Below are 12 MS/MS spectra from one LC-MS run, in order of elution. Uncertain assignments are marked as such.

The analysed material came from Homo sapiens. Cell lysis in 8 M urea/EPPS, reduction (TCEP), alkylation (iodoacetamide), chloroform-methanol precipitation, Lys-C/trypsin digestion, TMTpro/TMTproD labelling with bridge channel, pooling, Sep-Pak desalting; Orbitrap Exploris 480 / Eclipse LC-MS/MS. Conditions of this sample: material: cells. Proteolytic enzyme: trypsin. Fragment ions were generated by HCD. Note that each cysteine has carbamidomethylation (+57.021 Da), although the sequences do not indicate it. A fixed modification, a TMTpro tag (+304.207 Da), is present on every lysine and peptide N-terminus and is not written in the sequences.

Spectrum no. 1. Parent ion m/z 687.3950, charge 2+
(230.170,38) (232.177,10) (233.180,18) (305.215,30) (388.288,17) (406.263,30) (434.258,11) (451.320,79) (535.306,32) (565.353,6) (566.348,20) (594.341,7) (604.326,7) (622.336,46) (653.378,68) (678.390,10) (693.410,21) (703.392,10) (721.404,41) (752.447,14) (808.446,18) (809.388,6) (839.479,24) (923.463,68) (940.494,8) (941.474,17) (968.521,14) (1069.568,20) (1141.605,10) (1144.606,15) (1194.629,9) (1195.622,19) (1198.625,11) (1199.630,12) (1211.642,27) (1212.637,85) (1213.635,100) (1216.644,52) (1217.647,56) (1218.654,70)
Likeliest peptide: TESVSDK
Confidence: secure
PTMs: only the fixed ones | Chemical formula: C46[13C]14H102N10[15N]4O21 | Protein's organism: Homo sapiens
Labelled peaks: 451.320 y1; 923.463 b6; 653.378 y3; 622.336 b3; 721.404 b4; 535.306 b2; 406.263 b1; 305.215 cleaved tag; 839.479 y5; 693.410 a4; 566.348 y2; 752.447 y4; 968.521 y6; 678.390 precursor-H2O^2+; 703.392 b4-H2O; 594.341 a3; 604.326 b3-H2O

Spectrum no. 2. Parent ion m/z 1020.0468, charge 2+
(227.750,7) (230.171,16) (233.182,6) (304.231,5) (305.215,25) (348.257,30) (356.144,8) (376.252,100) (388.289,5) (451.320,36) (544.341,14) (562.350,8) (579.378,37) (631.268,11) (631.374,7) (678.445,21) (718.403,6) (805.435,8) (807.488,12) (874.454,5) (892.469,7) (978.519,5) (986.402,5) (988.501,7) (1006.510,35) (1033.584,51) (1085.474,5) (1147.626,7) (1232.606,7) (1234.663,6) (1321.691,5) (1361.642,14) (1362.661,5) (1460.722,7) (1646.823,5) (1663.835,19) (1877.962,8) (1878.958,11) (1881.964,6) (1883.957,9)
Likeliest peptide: APASSSSNPEEVQK
Confidence: secure
PTMs: only the fixed ones | Chemical formula: C74[13C]14H145N19[15N]4O31 | Protein's organism: Homo sapiens
Labelled peaks: 376.252 b1; 1033.584 y6; 579.378 y2; 451.320 y1; 1006.510 b8; 348.257 a1; 305.215 cleaved tag; 678.445 y3; 1663.835 y13; 1361.642 b11; 544.341 b3; 807.488 y4; 805.435 b6; 562.350 y2-NH3; 356.144 PEE internal; 892.469 b7; 631.374 b4; 1460.722 b12; 988.501 b8-H2O; 1147.626 y7; 1232.606 b10; 718.403 b5; 1234.663 y8; 1321.691 y9; 978.519 a8; 1646.823 y13-NH3; 874.454 b7-H2O

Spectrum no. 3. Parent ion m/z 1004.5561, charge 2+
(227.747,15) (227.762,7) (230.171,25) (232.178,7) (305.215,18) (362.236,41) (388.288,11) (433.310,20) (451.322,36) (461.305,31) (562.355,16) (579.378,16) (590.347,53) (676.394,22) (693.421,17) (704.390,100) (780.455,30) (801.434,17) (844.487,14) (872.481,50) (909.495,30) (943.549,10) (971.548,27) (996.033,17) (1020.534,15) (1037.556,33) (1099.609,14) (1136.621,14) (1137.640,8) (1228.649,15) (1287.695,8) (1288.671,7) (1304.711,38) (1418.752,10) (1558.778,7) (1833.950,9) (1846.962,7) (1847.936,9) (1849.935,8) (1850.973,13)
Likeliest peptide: GVENPAVQESNQK
Confidence: secure
PTMs: only the fixed ones | Chemical formula: C73[13C]14H144N20[15N]4O29 | Protein's organism: Homo sapiens
Labelled peaks: 704.390 b4; 590.347 b3; 872.481 b6; 362.236 b1; 1304.711 y9; 451.322 y1; 1037.556 y6; 461.305 b2; 780.455 y4; 909.495 y5; 971.548 b7; 676.394 y3-NH3; 433.310 a2; 305.215 cleaved tag; 996.033 precursor-NH3^2+; 693.421 y3; 562.355 a3; 579.378 y2; 1020.534 y6-NH3; 1228.649 b9; 844.487 a6; 1136.621 y7; 1099.609 b8; 1418.752 y10; 943.549 a7; 1287.695 y9-NH3

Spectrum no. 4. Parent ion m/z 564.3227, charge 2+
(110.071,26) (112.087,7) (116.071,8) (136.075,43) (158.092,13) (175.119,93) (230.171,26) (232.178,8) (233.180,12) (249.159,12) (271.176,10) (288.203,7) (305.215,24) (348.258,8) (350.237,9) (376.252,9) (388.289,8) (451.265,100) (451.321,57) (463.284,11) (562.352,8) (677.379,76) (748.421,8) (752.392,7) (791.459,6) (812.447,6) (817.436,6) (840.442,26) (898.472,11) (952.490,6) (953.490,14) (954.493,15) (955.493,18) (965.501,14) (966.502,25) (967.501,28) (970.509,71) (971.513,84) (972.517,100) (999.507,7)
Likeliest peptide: ASVDYIR
Confidence: secure
PTMs: only the fixed ones | Chemical formula: C44[13C]7H83N11[15N]2O15
Labelled peaks: 451.265 y3; 175.119 y1; 677.379 b4; 136.075 immonium Y; 840.442 b5; 305.215 cleaved tag; 158.092 y1-NH3; 463.284 b2; 271.176 y2-NH3; 376.252 b1; 562.352 b3; 348.258 a1; 112.087 immonium R-NH3; 288.203 y2; 752.392 y6; 812.447 a5

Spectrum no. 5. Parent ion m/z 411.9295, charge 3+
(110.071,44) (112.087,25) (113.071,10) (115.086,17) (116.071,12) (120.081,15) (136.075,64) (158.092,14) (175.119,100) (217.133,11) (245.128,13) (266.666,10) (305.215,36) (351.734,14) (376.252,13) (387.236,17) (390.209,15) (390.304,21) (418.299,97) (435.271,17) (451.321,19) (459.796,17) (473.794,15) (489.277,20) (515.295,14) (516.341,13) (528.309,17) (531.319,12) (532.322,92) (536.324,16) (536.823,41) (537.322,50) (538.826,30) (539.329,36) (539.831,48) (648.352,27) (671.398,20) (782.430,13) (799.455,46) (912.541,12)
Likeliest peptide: LQRPFLR
Confidence: secure
PTMs: only the fixed ones | Chemical formula: C51[13C]7H97N15[15N]2O12 | Protein's organism: Homo sapiens
Labelled peaks: 175.119 y1; 418.299 b1; 532.322 y4; 799.455 y6-NH3; 305.215 cleaved tag; 112.087 immonium R-NH3; 390.304 a1; 671.398 y5-NH3; 435.271 y3; 473.794 b5^2+; 120.081 immonium F; 158.092 y1-NH3; 351.734 b3^2+; 515.295 y4-NH3; 245.128 PF internal; 217.133 PF-CO internal; 266.666 y4^2+

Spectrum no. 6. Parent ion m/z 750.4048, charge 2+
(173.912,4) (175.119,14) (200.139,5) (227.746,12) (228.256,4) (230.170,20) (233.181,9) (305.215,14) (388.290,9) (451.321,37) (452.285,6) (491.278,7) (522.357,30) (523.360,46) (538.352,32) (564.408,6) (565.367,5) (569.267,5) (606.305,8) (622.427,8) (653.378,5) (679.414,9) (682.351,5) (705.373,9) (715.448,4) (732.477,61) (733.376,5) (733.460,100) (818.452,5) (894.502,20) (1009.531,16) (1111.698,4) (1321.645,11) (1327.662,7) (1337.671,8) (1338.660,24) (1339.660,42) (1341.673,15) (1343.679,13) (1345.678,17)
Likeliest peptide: ADDVILSSGYR
Confidence: favoured
Lower-ranked matches: ADDVIISSGYR (outside chance)
Mass alone cannot separate the I and L versions.
Labelled peaks for the first candidate: 894.502 y8; 1009.531 y9; 305.215 cleaved tag; 175.119 y1; 705.373 b4; 606.305 b3; 491.278 b2; 569.267 y5; 682.351 y6; 818.452 b5

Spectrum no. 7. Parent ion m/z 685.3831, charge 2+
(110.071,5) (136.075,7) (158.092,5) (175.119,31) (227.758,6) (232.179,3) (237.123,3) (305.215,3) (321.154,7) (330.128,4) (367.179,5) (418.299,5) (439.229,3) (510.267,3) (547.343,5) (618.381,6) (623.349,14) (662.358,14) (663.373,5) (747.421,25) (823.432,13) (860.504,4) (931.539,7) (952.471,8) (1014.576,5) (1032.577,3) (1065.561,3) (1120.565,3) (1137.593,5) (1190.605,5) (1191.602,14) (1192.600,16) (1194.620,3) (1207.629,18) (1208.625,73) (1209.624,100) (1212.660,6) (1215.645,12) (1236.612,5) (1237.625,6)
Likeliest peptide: LEAEIATYR
Confidence: secure
PTMs: only the fixed ones | Chemical formula: C55[13C]7H101N13[15N]2O19 | Protein's organism: Homo sapiens
Labelled peaks: 175.119 y1; 747.421 b4; 623.349 y5; 823.432 y7; 952.471 y8; 931.539 b6; 136.075 immonium Y; 321.154 y2-NH3; 618.381 b3; 158.092 y1-NH3; 418.299 b1; 547.343 b2; 1014.576 b7-H2O; 860.504 b5; 330.128 EAE internal; 510.267 y4; 439.229 y3; 1032.577 b7; 305.215 cleaved tag

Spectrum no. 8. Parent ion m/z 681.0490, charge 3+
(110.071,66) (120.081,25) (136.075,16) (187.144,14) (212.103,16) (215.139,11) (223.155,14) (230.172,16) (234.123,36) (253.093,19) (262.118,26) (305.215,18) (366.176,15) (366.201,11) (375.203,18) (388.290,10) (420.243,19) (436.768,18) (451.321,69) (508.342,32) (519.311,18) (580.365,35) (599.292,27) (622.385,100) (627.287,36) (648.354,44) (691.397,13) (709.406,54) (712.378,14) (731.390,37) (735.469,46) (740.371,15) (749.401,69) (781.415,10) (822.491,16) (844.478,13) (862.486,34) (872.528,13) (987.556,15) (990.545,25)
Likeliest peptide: DVETLQQTIEEK
Confidence: secure
PTMs: only the fixed ones | Chemical formula: C76[13C]14H151N17[15N]4O31 | Protein's organism: Homo sapiens
Labelled peaks: 749.401 b4; 451.321 y1; 709.406 y3; 648.354 b3; 731.390 b4-H2O; 580.365 y2; 862.486 b5; 990.545 b6; 420.243 b1; 519.311 b2; 305.215 cleaved tag; 822.491 y4; 187.144 TL-CO internal; 691.397 y3-H2O; 844.478 b5-H2O; 215.139 TL internal

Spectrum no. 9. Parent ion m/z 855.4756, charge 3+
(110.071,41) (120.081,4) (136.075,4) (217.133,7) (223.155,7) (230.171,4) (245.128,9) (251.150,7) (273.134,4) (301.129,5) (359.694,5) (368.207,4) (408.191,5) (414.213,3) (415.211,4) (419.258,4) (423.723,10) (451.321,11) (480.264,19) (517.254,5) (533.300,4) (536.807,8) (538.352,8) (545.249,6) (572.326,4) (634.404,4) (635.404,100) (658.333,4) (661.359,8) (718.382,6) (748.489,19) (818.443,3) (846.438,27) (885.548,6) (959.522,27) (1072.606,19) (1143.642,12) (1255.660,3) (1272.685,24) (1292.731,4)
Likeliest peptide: NNQGQLIAEPFYHLPSK
Confidence: secure
PTMs: only the fixed ones | Chemical formula: C105[13C]14H184N26[15N]4O32 | Protein's organism: Homo sapiens
Labelled peaks: 635.404 y3; 110.071 immonium H; 959.522 b6; 846.438 b5; 1272.685 b9; 748.489 y4; 1072.606 b7; 1143.642 b8; 451.321 y1; 245.128 PF internal; 538.352 y2; 661.359 b3; 217.133 PF-CO internal; 251.150 HL internal; 223.155 HL-CO internal; 885.548 y5; 545.249 PFYH internal; 718.382 b4; 301.129 YH internal; 408.191 PFY internal; 658.333 PFYHL internal; 273.134 YH-CO internal; 136.075 immonium Y; 533.300 b2; 1292.731 y8; 419.258 b1; 120.081 immonium F; 414.213 YHL internal; 1255.660 b9-NH3; 818.443 a5

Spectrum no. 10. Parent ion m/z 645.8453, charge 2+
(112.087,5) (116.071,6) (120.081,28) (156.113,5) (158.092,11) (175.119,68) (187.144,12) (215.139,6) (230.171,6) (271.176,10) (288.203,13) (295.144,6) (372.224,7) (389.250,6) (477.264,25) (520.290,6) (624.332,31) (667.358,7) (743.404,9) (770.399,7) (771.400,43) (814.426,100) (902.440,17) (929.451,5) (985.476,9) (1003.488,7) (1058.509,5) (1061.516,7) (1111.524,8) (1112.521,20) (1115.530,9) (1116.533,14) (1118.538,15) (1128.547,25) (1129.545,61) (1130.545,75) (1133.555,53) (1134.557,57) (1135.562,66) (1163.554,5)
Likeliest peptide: GDFFMTLR
Confidence: secure
PTMs: only the fixed ones | Chemical formula: C53[13C]7H92N12[15N]2O15S | Protein's organism: Homo sapiens
Labelled peaks: 814.426 y6; 175.119 y1; 771.400 b4; 624.332 b3; 120.081 immonium F; 477.264 b2; 902.440 b5; 288.203 y2; 187.144 TL-CO internal; 158.092 y1-NH3; 271.176 y2-NH3; 743.404 a4; 985.476 b6-H2O; 372.224 y3-NH3; 1003.488 b6; 667.358 y5; 389.250 y3; 295.144 FF internal; 215.139 TL internal; 520.290 y4; 112.087 immonium R-NH3; 929.451 y7

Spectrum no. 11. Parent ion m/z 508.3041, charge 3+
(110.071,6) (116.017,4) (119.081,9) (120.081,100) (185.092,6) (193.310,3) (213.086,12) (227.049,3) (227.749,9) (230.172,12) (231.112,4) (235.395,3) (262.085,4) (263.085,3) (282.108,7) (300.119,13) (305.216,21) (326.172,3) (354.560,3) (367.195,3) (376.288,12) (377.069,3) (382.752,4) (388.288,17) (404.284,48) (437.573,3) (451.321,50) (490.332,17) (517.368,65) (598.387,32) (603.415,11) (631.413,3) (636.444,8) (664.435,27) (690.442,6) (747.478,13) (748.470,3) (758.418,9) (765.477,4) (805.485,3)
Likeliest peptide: VLFTCFK
Confidence: secure
PTMs: only the fixed ones | Chemical formula: C60[13C]14H117N11[15N]4O16S
Labelled peaks: 120.081 immonium F; 517.368 b2; 451.321 y1; 404.284 b1; 598.387 y2; 664.435 b3; 305.216 cleaved tag; 747.478 b4-H2O; 376.288 a1; 758.418 y3; 636.444 a3; 262.085 TC internal; 765.477 b4

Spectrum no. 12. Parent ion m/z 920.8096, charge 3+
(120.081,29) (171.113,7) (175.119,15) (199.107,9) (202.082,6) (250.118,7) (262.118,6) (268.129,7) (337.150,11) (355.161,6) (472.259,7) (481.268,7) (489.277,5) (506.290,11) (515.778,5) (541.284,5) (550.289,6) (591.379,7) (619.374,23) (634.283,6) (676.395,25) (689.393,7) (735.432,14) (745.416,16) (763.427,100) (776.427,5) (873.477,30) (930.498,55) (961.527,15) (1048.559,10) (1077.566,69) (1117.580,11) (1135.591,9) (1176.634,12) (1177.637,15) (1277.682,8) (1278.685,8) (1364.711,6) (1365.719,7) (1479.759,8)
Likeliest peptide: GSGLGSPTSSFNSTVFGPSSLNSLR
Confidence: secure
PTMs: only the fixed ones | Chemical formula: C113[13C]7H191N31[15N]2O41 | Protein's organism: Homo sapiens
Labelled peaks: 763.427 b6; 1077.566 y10; 930.498 y9; 873.477 y8; 120.081 immonium F; 676.395 b5; 619.374 b4; 745.416 b6-H2O; 961.527 b8; 175.119 y1; 1177.637 y11 isotope; 735.432 a6; 1176.634 y11; 506.290 b3; 1117.580 b10-H2O; 1048.559 b9; 199.107 PT internal; 1135.591 b10; 1278.685 y12 isotope; 1277.682 y12; 171.113 GL internal; 689.393 y6; 591.379 a4; 1365.719 y13 isotope; 262.118 FN internal; 202.082 NS internal; 634.283 PTSSFN internal; 1364.711 y13; 489.277 y4; 776.427 y7